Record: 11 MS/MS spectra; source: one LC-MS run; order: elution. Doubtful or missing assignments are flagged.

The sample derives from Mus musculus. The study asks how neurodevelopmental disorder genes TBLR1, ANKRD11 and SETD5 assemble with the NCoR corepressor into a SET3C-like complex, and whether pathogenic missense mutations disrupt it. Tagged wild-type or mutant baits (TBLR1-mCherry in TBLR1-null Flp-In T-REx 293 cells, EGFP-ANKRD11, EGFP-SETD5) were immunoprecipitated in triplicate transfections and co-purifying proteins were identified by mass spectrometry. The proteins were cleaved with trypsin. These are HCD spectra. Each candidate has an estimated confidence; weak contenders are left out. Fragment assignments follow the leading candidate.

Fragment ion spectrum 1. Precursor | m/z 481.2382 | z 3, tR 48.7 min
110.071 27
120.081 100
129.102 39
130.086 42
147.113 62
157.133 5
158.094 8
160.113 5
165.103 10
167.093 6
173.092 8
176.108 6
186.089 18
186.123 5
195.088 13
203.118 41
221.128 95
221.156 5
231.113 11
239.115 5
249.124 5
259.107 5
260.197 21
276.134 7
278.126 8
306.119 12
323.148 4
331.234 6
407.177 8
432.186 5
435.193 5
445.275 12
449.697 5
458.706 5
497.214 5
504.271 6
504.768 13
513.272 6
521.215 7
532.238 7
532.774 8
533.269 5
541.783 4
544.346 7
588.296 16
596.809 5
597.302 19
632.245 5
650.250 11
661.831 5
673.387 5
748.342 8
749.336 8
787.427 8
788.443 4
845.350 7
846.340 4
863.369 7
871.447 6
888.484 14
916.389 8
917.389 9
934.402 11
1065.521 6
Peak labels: y1 147.113, y2 260.197, y3 331.234, y4 445.275, y5 544.346, y6 673.387, y7 787.427, y8 888.484, y9++ 513.272, y10++ 541.783, y11++ 597.302, b2 249.124, y1-H2O 129.102, y1-NH3 130.086, y8-NH3 871.447, y9-H2O++ 504.271, y10-H2O++ 532.774, y10-NH3++ 533.269, y11-H2O++ 588.296, y12-H2O++ 661.831, b2-H2O 231.113, a2 221.128, internal-NA-CO 158.094, internal-GH-CO 167.093, internal-NA 186.089, internal-GH 195.088, internal-HT 239.115, internal-FQ[Ammonia-loss] 259.107, internal-Q[Ammonia-loss]GH 306.119, imm(H) 110.071, imm(F) 120.081
Likeliest peptide: TFQ[Ammonia-loss]GHTNEVNAIK (confidence 0.35) or other (confidence 0.65)

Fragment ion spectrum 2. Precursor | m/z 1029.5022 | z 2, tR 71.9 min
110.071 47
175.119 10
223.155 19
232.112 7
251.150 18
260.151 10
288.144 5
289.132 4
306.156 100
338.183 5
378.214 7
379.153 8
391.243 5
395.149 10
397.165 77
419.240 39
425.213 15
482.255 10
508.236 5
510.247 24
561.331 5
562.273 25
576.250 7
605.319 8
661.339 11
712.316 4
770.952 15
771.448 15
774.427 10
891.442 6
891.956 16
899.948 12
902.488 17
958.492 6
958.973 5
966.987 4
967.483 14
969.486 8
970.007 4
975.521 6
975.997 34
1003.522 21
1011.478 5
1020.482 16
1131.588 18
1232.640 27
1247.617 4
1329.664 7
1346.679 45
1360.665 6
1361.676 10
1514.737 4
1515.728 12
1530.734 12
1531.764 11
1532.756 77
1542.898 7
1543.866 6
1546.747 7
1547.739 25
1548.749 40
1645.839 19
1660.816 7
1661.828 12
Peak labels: y1 175.119, y2 338.183, y3 425.213, y4 562.273, y5 661.339, y6 774.427, y8 902.488, y9 1003.522, y10 1131.588, y11 1232.640, y12 1346.679, y13 1548.749, y14 1661.828, y15++ 899.948, b3 397.165, b4 510.247, b5 712.316, y12-NH3 1329.664, y13-H2O 1530.734, y15-NH3++ 891.442, b3-H2O 379.153, a2 232.112, a4 482.255, prec-H2O++ 1020.482, internal-HI-CO 223.155, internal-HI 251.150, imm(H) 110.071
Likeliest peptide: C[Carbamidomethyl]VHIW[Oxidation]NTQTGALVHSYR (confidence 0.75) or other (confidence 0.25)

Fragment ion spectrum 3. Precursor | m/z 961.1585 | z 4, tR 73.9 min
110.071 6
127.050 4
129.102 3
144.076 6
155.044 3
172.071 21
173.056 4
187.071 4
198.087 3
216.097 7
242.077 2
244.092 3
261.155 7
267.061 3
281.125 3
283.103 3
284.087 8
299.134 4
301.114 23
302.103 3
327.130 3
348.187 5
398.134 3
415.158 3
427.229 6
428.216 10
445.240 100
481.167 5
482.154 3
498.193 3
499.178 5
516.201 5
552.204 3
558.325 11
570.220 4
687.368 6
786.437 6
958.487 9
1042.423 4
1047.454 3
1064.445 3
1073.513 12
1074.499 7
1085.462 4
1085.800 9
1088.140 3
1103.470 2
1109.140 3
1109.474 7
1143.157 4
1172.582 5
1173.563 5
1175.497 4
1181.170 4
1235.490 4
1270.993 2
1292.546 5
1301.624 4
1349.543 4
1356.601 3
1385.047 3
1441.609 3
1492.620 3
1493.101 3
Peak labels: y2 261.155, y3 348.187, y4 445.240, y5 558.325, y6 687.368, y7 786.437, y9 958.487, y10 1073.513, y11 1172.582, y12 1301.624, y30+++ 1085.800, y31+++ 1109.474, y32+++ 1143.157, y33+++ 1181.170, b2 172.071, b3 301.114, b4 415.158, b5 516.201, b24++ 1270.993, b26++ 1385.047, y1-H2O 129.102, y4-H2O 427.229, y4-NH3 428.216, b2-NH3 155.044, b3-H2O 283.103, b3-NH3 284.087, b4-NH3 398.134, b5-H2O 498.193, b5-NH3 499.178, b6-NH3 570.220, a2 144.076, internal-N[Deamidated]G 173.056, internal-GE 187.071, internal-NT-H2O 198.087, internal-NT 216.097, internal-EN 244.092, internal-PSN-H2O 281.125, internal-PSN 299.134, imm(H) 110.071
Likeliest peptide: NGENTANGEEN[Deamidated]GAHTIANNHTDM[Oxidation]MEVDGDVEIPSNK (confidence 0.20) or NGENTAN[Deamidated]GEENGAHTIANNHTDM[Oxidation]MEVDGDVEIPSNK (confidence 0.15) or NGENTANGEENGAHTIANN[Deamidated]HTDM[Oxidation]MEVDGDVEIPSNK (confidence 0.15) or NGENTANGEENGAHTIAN[Deamidated]NHTDM[Oxidation]MEVDGDVEIPSNK (confidence 0.15) or other (confidence 0.35)
Localization is not certain.

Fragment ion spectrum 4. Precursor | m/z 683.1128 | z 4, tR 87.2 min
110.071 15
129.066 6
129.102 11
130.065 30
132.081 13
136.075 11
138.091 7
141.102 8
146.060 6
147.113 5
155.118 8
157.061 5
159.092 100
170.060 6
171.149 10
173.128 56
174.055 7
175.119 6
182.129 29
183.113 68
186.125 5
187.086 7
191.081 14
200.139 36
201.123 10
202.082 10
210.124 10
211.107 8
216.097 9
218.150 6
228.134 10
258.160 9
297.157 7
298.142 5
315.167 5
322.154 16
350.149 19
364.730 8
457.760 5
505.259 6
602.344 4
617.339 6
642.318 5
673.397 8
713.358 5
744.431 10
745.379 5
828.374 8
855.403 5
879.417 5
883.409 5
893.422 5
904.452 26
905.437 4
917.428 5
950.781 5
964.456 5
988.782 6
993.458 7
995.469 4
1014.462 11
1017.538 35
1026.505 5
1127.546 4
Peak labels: y1 147.113, y2 218.150, y5 505.259, y6 642.318, y7 713.358, y8 828.374, y9 1014.462, y10 1127.546, b1 186.125, b5 617.339, y1-H2O 129.102, y2-H2O 200.139, y2-NH3 201.123, internal-SAG 216.097, internal-AGV 228.134, internal-SAGV 315.167, imm(H) 110.071, imm(W) 159.092
Likeliest peptide: [Carbamidomethyl]-KGNFILSAGVDKTTIIWDAHTGEAK (confidence 0.20) or K[Carbamidomethyl]GNFILSAGVDKTTIIWDAHTGEAK (confidence 0.05) or other (confidence 0.75)
Localization is not certain.

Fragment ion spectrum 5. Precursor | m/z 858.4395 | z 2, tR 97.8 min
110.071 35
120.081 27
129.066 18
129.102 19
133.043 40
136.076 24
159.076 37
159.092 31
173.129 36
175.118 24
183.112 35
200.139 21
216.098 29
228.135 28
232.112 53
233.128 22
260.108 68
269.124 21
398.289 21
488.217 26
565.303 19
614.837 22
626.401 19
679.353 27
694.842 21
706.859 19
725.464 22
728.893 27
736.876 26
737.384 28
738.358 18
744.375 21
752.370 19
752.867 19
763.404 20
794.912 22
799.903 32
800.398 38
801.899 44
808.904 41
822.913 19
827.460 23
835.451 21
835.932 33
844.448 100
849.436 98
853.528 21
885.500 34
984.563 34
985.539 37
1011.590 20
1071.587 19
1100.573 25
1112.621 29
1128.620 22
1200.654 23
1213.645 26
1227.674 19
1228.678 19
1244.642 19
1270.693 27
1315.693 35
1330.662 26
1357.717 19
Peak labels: none made
Likeliest peptide: unassigned

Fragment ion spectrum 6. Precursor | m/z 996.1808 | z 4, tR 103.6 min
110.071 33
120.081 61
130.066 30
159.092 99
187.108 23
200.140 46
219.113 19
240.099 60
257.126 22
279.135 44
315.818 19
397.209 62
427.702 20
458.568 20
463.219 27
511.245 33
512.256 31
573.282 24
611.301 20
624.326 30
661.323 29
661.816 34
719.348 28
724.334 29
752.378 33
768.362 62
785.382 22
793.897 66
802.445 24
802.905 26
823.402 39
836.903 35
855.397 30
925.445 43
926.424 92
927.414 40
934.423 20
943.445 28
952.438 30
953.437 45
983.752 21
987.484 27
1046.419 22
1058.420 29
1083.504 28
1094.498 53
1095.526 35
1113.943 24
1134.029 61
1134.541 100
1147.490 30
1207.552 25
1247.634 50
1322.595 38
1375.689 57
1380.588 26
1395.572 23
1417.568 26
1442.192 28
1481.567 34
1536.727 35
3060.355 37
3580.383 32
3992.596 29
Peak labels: none made
Likeliest peptide: no confident match

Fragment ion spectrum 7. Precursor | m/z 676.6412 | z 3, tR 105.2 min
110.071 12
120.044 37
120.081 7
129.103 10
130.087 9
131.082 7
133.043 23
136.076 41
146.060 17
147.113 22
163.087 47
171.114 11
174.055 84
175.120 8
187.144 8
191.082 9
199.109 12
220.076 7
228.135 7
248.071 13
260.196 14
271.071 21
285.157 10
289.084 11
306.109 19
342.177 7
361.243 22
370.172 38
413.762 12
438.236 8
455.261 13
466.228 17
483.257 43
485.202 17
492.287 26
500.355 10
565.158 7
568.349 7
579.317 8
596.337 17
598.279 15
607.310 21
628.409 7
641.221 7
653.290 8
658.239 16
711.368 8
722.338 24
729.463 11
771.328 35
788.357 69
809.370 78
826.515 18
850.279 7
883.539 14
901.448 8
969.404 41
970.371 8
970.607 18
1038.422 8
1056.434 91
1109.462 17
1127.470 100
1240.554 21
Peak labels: y1 147.113, y2 260.196, y3 361.243, y4 492.287, y5 607.310, y6 722.338, y7 809.370, y8 969.404, y8++ 485.202, y9 1056.434, y10 1127.470, y11 1240.554, b2 306.109, b7 788.357, b8 901.448, y1-H2O 129.103, y1-NH3 130.087, y9-H2O 1038.422, y10-H2O 1109.462, b6-NH3 658.239, b7-NH3 771.328, a1 163.087, internal-PT-CO 171.114, internal-PT 199.109, internal-SC[Carbamidomethyl]-CO 220.076, internal-NL 228.135, internal-SC[Carbamidomethyl] 248.071, internal-GNL 285.157, internal-PTGN 370.172, internal-PTGNL 483.257, internal-PTGNLL 596.337, imm(C(cam)) 133.043
Likeliest peptide: W[Trp->Kynurenin]DPTGNLLASC[Carbamidomethyl]SDDMTLK (confidence 0.90)
Chemical formula: C84H134N22O32S2
Backbone bonds with an ion: 12 of 17
Residues the ladder does not order: W1-D2, P3-L7

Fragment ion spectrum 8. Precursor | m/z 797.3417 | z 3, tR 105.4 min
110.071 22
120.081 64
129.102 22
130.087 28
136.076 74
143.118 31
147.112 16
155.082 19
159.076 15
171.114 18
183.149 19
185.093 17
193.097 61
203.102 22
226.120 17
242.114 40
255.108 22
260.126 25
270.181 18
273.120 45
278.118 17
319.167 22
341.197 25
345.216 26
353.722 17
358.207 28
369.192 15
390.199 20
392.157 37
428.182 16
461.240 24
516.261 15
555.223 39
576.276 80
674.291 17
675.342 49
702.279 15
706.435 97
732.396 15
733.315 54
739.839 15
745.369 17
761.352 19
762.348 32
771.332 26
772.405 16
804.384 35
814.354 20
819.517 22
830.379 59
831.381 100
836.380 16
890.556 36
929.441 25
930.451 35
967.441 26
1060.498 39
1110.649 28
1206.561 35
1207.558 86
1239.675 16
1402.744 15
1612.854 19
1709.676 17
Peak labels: y3 319.167, y5++ 260.126, y6 576.276, y7 675.342, y8 804.384, y9 967.441, y15++ 771.332, b2 278.118, b3 392.157, b4 555.223, b5 702.279, a1 193.097, a5 674.291, imm(F) 120.081, imm(Y) 136.076
Likeliest peptide: [Carbamidomethyl]-YGNYFFPGTGDM[Oxidation]YEVGAESGR (confidence 0.70) or other (confidence 0.30)

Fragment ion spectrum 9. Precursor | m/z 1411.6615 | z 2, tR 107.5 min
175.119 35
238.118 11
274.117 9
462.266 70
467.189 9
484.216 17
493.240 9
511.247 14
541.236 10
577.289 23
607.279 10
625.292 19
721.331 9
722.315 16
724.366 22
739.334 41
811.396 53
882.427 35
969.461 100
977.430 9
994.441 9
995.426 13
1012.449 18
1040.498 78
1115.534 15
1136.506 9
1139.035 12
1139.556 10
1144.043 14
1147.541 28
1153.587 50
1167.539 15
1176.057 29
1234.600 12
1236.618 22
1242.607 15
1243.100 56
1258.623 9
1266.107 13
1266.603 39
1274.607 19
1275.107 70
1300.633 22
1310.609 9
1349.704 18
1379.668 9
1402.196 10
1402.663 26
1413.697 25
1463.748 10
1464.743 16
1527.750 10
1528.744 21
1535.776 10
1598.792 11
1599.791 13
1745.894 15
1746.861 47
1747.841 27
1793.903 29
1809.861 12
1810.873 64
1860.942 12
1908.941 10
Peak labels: y1 175.119, y4 462.266, y5 577.289, y6 724.366, y7 811.396, y8 882.427, y9 969.461, y10 1040.498, y11 1153.587, y12 1300.633, y13 1413.697, y14 1527.750, y15 1598.792, y17 1810.873, y22++ 1147.541, y23++ 1176.057, y25++ 1275.107, b2 274.117, b10 1012.449, y12-CH4SO 1236.618, y13-CH4SO 1349.704, y14-CH4SO 1463.748, y17-CH4SO 1746.861, y22-NH3++ 1139.035, y23-NH3++ 1167.539, y25-CH4SO++ 1243.100, y25-H2O++ 1266.107, y25-NH3++ 1266.603, b10-H2O 994.441, b10-NH3 995.426, prec-CH4SO++ 1379.668, prec-H2O++ 1402.663, internal-PGTNN 484.216, y14-CH4SO isotope 1464.743, y15 isotope 1599.791
Likeliest peptide: WSPTGPGTNNPN[Deamidated]ANLM[Oxidation]LASASFDSTVR (confidence 0.55) or WSPTGPGTNNPNAN[Deamidated]LM[Oxidation]LASASFDSTVR (confidence 0.40)
Localization is not certain.

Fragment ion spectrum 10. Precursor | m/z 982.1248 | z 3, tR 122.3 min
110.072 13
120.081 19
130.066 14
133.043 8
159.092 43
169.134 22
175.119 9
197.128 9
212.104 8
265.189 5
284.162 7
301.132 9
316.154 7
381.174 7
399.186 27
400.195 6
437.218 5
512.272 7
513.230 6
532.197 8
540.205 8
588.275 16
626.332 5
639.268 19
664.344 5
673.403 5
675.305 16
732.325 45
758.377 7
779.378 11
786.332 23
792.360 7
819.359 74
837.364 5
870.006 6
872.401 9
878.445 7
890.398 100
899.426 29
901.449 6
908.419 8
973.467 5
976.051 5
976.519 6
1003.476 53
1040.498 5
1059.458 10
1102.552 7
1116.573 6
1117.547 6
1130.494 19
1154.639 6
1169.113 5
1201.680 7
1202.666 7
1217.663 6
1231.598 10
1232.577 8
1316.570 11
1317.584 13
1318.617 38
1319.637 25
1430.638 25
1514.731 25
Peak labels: none made
Likeliest peptide: no peptide assigned

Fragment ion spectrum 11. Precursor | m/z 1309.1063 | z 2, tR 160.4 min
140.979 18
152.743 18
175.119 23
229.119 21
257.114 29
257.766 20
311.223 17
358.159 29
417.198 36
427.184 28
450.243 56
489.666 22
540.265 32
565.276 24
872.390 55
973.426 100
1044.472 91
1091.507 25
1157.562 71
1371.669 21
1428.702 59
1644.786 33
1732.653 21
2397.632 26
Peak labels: y1 175.119, y4 450.243, y5 565.276, y8 872.390, y10 1044.472, y11 1157.562, y13 1371.669, y14 1428.702, b2 257.114, b3 358.159, b8 973.426, b15 1644.786, b4-H2O 427.184, b5-H2O 540.265, a2 229.119, internal-TSLD 417.198
Likeliest peptide: [Acetyl]-DVTSLDWNSEGTLLATGSYDGFAR (confidence 0.80) or other (confidence 0.20)